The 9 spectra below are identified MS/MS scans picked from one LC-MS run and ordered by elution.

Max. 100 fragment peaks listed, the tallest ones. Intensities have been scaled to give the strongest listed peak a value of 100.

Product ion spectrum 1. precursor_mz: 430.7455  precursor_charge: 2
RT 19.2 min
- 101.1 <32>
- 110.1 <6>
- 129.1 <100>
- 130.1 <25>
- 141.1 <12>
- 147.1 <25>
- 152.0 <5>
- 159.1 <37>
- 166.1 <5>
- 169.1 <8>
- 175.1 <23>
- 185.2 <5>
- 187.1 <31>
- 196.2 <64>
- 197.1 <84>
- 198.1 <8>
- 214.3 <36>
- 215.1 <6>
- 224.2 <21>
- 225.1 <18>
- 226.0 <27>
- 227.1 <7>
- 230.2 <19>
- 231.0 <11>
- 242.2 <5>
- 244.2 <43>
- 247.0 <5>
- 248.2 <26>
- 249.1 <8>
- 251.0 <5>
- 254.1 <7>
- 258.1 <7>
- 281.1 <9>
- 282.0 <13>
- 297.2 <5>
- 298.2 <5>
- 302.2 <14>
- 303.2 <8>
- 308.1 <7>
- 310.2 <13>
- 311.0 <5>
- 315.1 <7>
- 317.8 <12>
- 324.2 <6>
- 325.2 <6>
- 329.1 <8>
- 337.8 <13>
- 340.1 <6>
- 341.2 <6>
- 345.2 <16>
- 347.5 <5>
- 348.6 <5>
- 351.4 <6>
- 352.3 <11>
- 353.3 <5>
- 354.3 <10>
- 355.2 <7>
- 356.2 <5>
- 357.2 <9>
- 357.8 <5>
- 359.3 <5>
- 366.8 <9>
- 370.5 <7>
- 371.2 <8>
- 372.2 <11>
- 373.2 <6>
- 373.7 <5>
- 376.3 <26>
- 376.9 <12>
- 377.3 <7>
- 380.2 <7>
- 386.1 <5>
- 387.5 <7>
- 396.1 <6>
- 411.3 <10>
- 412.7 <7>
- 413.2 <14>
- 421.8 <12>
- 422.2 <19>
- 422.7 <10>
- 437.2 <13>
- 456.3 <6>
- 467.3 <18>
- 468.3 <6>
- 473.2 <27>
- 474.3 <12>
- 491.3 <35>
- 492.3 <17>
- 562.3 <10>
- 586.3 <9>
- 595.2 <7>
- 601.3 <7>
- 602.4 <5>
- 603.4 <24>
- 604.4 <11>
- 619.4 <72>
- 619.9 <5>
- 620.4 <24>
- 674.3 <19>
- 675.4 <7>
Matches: {"QLGADKTK": "very strong, 99%"}
Calculated mass: 859.4763 Da; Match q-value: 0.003; Protein match: Ocp3 (OCP3, B0F9V8); Protein positions: 267-274; Neutral mass: 859.476 Da
Fragment matches: y1-H2O = 129.1, y6 = 619.4, a2 = 214.3, y4 = 491.3, a1 = 101.1, y4-H2O = 473.2, y2 = 248.2, y3 = 376.3, y1 = 147.1, b2-H2O = 224.2, y2-H2O = 230.2, b5-H2O = 467.3, y6++ = 310.2, precursor-H2O++ = 421.8, b4-H2O = 352.3, y5 = 562.3, y7++ = 366.8, b3-H2O = 281.1, y6-H2O = 601.3, y3-NH3 = 359.3, b2 = 242.2

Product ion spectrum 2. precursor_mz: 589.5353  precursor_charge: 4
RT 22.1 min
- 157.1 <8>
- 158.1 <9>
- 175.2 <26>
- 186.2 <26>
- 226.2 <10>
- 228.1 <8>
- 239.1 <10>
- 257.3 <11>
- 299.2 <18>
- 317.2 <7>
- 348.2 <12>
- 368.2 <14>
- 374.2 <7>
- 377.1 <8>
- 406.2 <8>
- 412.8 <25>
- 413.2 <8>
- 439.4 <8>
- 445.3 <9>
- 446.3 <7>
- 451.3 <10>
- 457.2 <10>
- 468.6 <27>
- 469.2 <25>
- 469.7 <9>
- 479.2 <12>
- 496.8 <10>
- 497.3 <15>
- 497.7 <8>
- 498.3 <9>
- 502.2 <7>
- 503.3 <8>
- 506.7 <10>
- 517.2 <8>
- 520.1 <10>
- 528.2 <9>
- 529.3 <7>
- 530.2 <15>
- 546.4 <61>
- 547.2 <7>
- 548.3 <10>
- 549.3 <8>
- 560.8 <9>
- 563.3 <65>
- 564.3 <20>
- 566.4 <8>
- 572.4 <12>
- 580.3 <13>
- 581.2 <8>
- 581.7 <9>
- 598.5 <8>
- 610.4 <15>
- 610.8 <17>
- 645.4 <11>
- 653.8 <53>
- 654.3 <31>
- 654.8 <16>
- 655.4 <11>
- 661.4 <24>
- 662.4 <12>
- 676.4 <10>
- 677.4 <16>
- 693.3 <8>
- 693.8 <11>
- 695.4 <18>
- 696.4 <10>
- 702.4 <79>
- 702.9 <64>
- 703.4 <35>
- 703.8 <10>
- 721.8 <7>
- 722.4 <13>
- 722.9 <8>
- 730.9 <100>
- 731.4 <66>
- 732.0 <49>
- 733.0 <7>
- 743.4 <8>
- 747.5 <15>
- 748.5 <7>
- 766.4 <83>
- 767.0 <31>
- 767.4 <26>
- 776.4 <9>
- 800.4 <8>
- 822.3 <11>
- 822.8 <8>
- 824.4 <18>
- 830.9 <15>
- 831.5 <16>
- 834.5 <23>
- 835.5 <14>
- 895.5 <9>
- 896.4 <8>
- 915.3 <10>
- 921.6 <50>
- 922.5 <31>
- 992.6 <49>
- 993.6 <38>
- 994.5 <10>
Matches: {"PKAAPTEEAGPSGRTEDDTAQAR": "very strong, 99%"}
Calculated mass: 2354.1098 Da; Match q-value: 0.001; Protein match: Uncharacterized protein (CHLRE_08g368500v5, A8J450); Protein positions: 2-24; Neutral mass: 2354.112 Da
Fragment matches: y14++ = 730.9, y15++ = 766.4, y13++ = 702.4, y5 = 546.4, y12++ = 653.8, y1 = 175.2, b8++ = 412.8, y6 = 661.4, b7 = 695.4, b8 = 824.4, b7-H2O = 677.4, y11++ = 610.4, y16++ = 830.9, b4 = 368.2, y6 13C = 662.4, b7++ = 348.2, b2 = 226.2, b7 13C = 696.4, y7 = 776.4, b9 or y17++ = 895.5, y4 = 445.3, b6 = 566.4, y2-H2O = 228.1, y1-H2O = 157.1, y13-H2O++ = 693.3, y3 = 374.2, y5 13C = 547.2

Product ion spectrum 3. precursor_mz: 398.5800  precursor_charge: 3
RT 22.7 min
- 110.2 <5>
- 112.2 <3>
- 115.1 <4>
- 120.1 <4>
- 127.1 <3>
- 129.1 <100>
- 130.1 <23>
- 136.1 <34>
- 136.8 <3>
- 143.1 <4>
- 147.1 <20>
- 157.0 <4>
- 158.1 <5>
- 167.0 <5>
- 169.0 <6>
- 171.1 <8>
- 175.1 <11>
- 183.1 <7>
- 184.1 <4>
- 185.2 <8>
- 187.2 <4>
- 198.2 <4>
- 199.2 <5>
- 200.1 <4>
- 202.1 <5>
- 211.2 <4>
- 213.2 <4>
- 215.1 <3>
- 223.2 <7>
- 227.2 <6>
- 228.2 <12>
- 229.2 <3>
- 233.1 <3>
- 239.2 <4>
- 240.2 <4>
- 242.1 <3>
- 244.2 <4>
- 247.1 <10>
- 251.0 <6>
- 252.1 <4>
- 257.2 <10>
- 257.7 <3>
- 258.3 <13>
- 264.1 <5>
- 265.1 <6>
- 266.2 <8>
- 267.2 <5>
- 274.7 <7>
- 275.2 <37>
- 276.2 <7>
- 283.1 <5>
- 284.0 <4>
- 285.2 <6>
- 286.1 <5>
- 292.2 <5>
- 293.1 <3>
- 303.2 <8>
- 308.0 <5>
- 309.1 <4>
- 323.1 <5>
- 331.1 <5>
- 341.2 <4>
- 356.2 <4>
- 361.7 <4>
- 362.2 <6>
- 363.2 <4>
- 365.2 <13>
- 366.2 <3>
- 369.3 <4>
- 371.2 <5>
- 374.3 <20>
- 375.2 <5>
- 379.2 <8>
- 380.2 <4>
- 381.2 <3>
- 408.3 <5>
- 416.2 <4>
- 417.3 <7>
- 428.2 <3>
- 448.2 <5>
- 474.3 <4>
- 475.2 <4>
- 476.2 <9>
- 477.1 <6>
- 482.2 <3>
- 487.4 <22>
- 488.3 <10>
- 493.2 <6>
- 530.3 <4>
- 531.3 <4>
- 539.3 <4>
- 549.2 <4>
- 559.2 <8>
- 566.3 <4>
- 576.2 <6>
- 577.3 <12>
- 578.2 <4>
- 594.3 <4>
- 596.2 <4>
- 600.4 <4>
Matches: {"KYSNTLIVKK": "very strong, 99%"}
Calculated mass: 1192.7180 Da; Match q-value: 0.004; Protein match: Large ribosomal subunit protein uL2c (rpl2, Q8HTL2); Protein positions: 266-275; Neutral mass: 1192.718 Da
Fragment matches: y1-H2O = 129.1, y2 = 275.2, Y immonium = 136.1, y4 = 487.4, y3 = 374.3, y1 = 147.1, y2-NH3 = 258.3, b5-NH3 = 577.3, b4++ = 247.1, y2-H2O = 257.2, b4-NH3 = 476.2, b3 = 379.2, b4 = 493.2, y3 13C = 375.2, b5-NH3 13C = 578.2, b5 = 594.3

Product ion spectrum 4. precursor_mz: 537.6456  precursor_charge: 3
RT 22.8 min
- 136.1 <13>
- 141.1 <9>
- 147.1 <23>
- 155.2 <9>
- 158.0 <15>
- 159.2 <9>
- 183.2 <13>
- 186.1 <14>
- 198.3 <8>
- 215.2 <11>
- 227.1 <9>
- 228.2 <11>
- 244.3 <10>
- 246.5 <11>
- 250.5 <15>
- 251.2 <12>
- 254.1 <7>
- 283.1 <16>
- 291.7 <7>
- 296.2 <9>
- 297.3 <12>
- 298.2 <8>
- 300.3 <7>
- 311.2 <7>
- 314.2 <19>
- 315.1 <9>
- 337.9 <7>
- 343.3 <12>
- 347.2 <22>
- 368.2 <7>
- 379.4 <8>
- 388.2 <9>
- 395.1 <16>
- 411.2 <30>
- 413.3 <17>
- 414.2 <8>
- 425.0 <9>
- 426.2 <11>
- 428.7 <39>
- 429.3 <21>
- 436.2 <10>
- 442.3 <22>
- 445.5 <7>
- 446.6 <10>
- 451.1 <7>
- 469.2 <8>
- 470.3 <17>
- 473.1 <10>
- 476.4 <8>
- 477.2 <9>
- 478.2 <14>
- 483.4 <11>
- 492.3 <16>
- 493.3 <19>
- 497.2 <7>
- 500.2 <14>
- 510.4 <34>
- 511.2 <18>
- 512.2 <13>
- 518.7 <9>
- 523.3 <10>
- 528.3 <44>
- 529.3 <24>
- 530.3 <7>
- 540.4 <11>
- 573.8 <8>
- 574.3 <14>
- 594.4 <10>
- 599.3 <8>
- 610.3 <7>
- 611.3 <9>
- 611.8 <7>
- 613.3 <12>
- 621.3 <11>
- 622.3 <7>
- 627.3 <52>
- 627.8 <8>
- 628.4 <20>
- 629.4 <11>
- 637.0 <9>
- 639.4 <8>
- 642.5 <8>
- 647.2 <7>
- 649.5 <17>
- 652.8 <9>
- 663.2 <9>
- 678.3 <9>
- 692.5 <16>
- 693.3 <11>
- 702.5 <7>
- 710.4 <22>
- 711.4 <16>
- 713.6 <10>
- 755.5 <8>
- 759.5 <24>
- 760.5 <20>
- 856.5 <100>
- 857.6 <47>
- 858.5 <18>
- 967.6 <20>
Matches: {"NAKDVVQPGQKVTVK": "very strong, 99%"}
Calculated mass: 1609.9152 Da; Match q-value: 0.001; Neutral mass: 1609.915 Da
Fragment matches: y8 = 856.5, b6 = 627.3, y8 13C = 857.6, b5 = 528.3, y8++ = 428.7, b10-H2O++ = 510.4, b4-H2O = 411.2, y7 = 759.5, y1 = 147.1, y3 = 347.2, b3 = 314.2, y12++ = 649.5, b2 = 186.1, y5 or b11-H2O++ = 574.3, y2-H2O = 228.2, y13++ = 713.6, b3-H2O = 296.2, b7 = 755.5, b6-NH3 = 610.3, y6 = 702.5

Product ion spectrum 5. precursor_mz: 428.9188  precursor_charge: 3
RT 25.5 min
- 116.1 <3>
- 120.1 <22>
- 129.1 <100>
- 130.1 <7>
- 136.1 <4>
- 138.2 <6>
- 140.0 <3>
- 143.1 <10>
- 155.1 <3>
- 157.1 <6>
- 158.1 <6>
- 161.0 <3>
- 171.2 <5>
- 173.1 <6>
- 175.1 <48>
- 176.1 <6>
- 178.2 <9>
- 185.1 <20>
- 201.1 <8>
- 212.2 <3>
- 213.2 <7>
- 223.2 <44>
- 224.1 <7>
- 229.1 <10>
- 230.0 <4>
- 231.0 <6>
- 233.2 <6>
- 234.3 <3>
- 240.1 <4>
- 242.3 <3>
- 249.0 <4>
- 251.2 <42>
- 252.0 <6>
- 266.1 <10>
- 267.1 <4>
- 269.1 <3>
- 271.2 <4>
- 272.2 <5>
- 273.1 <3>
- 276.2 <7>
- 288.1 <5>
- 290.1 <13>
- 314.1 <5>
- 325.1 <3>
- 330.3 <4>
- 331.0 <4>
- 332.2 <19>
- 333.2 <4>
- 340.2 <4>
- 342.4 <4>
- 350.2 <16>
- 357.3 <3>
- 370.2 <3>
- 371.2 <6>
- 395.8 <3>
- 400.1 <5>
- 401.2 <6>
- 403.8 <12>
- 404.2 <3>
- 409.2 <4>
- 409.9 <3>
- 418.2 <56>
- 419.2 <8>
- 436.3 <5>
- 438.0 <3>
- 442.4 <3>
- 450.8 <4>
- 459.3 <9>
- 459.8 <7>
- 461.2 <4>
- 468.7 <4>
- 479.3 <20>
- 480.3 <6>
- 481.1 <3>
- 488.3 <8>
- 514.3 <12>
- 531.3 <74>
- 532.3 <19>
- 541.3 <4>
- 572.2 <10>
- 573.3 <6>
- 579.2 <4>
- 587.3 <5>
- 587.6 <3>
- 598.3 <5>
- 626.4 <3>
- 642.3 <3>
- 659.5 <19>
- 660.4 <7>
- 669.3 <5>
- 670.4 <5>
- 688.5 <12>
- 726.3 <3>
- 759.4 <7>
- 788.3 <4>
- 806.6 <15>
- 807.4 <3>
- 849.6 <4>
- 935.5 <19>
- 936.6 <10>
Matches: {"HLVEFKLKDR": "very strong, 99%"}
Calculated mass: 1283.7350 Da; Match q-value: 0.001; Protein match: Large ribosomal subunit protein uL3c (CHLRE_48g761197v5, A8JE35); Protein positions: 121-130; Neutral mass: 1283.735 Da
Fragment matches: y4 = 531.3, y3 = 418.2, y1 = 175.1, a2 = 223.2, b2 = 251.2, F immonium = 120.1, b4 = 479.3, y4 13C = 532.3, b3-H2O = 332.2, y5 = 659.5, y7 = 935.5, b3 = 350.2, y6 = 806.6, y2 = 290.1, y6++ = 403.8, y4-NH3 = 514.3, y7 13C = 936.6, y4++ = 266.1, y7-H2O++ = 459.3, y3 13C = 419.2, y5 13C = 660.4, b4 13C = 480.3, b4-H2O = 461.2, y6 13C = 807.4, b5 = 626.4

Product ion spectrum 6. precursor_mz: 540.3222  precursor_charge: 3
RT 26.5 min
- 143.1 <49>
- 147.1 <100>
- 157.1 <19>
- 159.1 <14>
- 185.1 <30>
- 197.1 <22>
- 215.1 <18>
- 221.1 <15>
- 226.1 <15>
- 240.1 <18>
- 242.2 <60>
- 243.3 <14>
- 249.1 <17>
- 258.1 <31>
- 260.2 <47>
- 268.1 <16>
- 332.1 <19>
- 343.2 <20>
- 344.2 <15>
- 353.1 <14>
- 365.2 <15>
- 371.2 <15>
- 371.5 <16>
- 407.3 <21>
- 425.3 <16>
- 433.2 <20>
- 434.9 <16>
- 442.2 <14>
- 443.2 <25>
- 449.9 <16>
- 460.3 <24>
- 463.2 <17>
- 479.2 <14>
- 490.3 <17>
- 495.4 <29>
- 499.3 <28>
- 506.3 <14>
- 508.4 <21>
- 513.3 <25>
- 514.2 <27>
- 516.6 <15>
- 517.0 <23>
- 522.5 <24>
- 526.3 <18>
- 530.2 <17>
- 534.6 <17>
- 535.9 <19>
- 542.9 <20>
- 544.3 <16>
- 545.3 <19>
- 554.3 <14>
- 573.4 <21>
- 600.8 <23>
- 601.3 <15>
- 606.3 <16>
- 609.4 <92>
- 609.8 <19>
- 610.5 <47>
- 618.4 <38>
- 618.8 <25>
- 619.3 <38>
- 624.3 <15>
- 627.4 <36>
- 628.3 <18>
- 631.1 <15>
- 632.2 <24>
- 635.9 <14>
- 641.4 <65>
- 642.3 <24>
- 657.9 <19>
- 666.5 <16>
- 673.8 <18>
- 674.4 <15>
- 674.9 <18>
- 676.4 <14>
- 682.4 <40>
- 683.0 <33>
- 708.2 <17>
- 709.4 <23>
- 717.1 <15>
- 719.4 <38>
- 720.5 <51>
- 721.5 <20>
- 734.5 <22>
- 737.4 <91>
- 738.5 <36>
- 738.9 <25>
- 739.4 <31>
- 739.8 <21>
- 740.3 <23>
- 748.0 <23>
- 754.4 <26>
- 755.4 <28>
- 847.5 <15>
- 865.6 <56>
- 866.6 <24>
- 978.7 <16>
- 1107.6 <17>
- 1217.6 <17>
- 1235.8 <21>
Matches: {"AALKEQIKQTTFLK": "very strong, 99%"}
Calculated mass: 1617.9454 Da; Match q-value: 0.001; Protein match: Small ribosomal subunit protein uS14c (rps14, Q9GGE2); Protein positions: 25-38; Neutral mass: 1617.945 Da
Fragment matches: y1 = 147.1, y5 = 609.4, y6 = 737.4, b6 = 641.4, y2-H2O = 242.2, y7 = 865.6, b2 = 143.1, y2 = 260.2, y11++ = 682.4, y10++ = 618.4, y6-H2O = 719.4, y6 13C = 738.5, b7 = 754.4, y12++ = 738.9, b5 = 513.3, y7 13C = 866.6, b6 13C = 642.3, y4 = 508.4, y3 = 407.3, precursor-H2O+++ = 534.6, y4-H2O or y8++ = 490.3, y8 = 978.7, b6-NH3 = 624.3, y9++ = 554.3

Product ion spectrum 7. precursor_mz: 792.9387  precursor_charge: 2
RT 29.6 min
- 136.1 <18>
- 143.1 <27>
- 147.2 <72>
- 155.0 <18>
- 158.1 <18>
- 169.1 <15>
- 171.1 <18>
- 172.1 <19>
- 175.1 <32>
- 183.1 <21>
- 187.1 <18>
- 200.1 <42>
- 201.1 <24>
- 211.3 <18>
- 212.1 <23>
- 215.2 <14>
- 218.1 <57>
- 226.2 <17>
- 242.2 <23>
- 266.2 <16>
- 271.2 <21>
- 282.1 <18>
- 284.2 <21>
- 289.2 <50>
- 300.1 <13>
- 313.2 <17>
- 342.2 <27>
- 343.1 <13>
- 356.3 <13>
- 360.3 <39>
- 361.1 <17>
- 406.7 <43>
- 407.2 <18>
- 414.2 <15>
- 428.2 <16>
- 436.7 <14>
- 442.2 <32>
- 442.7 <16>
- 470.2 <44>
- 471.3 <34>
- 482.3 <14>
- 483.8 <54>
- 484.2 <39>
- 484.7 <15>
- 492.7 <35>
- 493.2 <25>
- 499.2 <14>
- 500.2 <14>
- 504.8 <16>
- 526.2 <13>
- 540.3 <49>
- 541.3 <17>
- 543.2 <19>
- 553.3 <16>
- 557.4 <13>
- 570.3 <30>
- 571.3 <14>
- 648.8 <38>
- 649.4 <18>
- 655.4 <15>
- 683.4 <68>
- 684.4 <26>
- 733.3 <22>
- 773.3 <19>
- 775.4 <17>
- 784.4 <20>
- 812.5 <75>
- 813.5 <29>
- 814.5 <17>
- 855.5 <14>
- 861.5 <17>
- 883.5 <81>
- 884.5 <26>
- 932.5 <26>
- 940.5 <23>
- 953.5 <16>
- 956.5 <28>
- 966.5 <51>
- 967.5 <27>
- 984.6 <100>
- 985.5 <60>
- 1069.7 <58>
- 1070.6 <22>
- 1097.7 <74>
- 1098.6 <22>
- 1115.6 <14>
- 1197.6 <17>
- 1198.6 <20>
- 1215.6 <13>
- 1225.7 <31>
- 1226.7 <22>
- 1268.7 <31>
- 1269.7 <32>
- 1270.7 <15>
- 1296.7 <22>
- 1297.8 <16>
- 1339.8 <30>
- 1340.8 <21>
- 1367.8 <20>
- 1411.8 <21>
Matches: {"ARAEAALEATLQAAAK": "very strong, 99%"}
Calculated mass: 1583.8631 Da; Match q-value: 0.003; Protein match: SAP domain-containing protein (CHLRE_15g635650v5, A0A0M5MUP5); Protein positions: 362-377; Neutral mass: 1583.863 Da
Fragment matches: b10 = 984.6, b9 = 883.5, b8 = 812.5, b11 = 1097.7, y1 = 147.2, b7 = 683.4, b10 13C = 985.5, y2 = 218.1, b10-H2O = 966.5, y3 = 289.2, b8++ = 406.7, a2 or y2-H2O = 200.1, y4 = 360.3, b10++ = 492.7, b9++ = 442.2, b12 = 1225.7, b6 = 570.3, b8 13C = 813.5, y4-H2O = 342.2, b7 13C = 684.4, b13 = 1296.7, b12 13C = 1226.7, b11 13C = 1098.6, y3-H2O or a3 = 271.2, b14 = 1367.8, y8 = 773.3, b6-NH3 = 553.3, b4 = 428.2, b13 13C = 1297.8, a7 = 655.4, b5-NH3 = 482.3, a9 = 855.5, b5 = 499.2, b6 13C = 571.3

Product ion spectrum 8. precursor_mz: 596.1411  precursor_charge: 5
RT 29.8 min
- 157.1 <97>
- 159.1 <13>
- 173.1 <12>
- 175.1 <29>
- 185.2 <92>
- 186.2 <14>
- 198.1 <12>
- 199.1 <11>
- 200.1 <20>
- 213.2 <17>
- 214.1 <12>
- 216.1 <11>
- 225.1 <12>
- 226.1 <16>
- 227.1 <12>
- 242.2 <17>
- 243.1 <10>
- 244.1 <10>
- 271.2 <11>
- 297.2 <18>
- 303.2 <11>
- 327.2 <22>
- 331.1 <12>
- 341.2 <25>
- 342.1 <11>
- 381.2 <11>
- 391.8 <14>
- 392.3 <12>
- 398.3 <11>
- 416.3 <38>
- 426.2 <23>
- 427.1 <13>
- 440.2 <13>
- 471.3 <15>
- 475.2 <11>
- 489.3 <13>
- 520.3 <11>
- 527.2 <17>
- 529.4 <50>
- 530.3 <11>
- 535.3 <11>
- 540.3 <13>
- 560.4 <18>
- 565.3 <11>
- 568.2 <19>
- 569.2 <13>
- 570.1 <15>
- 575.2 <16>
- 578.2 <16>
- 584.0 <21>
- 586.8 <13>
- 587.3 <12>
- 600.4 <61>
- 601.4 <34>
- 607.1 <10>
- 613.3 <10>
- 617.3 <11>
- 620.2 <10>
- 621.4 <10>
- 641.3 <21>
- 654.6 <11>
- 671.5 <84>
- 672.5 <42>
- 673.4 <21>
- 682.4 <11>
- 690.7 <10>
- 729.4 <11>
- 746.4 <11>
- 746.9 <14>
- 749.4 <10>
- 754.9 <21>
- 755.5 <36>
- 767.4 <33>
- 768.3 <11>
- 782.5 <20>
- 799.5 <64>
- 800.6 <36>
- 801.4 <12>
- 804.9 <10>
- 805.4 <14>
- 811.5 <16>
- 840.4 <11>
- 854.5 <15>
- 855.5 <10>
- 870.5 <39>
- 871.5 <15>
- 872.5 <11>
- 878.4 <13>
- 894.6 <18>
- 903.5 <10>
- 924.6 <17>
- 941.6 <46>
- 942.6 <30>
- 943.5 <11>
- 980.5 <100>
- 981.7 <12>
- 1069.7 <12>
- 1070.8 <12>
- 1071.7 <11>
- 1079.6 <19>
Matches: {"ALQNTVLKTWQGKPENVQAAQAALLKR": "very strong, 99%"}
Calculated mass: 2975.6669 Da; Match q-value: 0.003; Protein match: Fructose-bisphosphate aldolase 1, chloroplastic (ALDCHL, Q42690); Protein positions: 319-345; Neutral mass: 2975.669 Da
Fragment matches: a2 or y1-H2O = 157.1, b2 = 185.2, y6 = 671.5, y7 = 799.5, y5 = 600.4, y4 = 529.4, y9 = 941.6, y6 13C = 672.5, y8 = 870.5, y3 = 416.3, y7 13C = 800.6, y9 13C = 942.6, y1 = 175.1, y14++ = 754.9, y7-NH3 = 782.5, y9-NH3 = 924.6, y8 13C = 871.5, W immonium = 159.1, y10 = 1069.7, y4 13C = 530.3, y3-H2O = 398.3, y2 = 303.2

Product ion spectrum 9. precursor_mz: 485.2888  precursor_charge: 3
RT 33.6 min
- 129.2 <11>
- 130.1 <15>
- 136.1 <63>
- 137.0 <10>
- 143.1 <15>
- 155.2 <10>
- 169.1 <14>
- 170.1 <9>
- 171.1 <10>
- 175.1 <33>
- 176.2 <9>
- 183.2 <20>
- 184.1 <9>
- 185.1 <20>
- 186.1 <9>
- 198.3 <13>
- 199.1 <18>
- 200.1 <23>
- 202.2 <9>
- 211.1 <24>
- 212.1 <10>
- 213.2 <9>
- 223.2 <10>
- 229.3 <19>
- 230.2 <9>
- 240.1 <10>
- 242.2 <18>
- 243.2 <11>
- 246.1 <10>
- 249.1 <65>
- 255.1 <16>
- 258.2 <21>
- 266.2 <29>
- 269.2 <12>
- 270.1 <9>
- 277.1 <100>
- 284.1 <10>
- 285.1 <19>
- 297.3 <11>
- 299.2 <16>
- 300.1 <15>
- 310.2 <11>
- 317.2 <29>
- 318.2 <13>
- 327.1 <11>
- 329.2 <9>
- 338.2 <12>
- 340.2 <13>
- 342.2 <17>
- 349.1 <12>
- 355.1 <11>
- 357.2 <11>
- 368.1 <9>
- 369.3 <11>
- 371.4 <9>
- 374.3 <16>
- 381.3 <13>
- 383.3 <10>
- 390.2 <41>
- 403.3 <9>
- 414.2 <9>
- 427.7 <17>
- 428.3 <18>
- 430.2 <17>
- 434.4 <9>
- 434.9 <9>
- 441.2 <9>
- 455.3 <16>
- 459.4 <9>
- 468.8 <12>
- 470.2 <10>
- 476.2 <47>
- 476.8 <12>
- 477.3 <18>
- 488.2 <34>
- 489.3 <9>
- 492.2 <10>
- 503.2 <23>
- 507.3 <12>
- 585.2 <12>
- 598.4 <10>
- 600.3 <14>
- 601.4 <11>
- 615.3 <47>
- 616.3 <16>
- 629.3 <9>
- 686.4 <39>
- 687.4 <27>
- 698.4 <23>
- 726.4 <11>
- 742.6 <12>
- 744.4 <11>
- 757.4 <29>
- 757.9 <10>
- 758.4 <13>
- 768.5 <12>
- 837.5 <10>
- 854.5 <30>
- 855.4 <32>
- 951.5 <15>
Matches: {"LYLLPPAAQGLAAR": "very strong, 99%"}
Calculated mass: 1452.8453 Da; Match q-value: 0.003; Protein match: RimM N-terminal domain-containing protein (CHLRE_03g191950v5, A0A2K3DYE1); Protein positions: 141-154; Neutral mass: 1452.845 Da
Fragment matches: b2 = 277.1, a2 = 249.1, Y immonium = 136.1, y10++ = 476.2, y6 = 615.3, b3 = 390.2, y7 = 686.4, y1 = 175.1, y9 = 854.5, y8 = 757.4, y3 = 317.2, b4 = 503.2, y4 = 430.2, y6 13C = 616.3, y3-H2O = 299.2, y10 = 951.5, b5 = 600.3, b7 = 768.5, y2 = 246.1, y6-NH3 = 598.4, y5-NH3 = 470.2

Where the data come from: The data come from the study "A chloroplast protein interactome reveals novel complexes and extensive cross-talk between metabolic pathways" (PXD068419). Organism(s): Chlamydomonas reinhardtii. Conditions of this sample: material: cells; genotype: expressing Venus-3xFLAG-tagged chloroplast protein; treatment: anti-FLAG affinity purification; medium: TP medium, air bubbling, 150 umol photons m-2 s-1 light; extract: FLAG pull-down eluate, in-gel tryptic digest. Cleaved with trypsin. The measurements were made on Orbitrap Fusion Lumos. The fragment scans are low resolution (about ±0.5 m/z).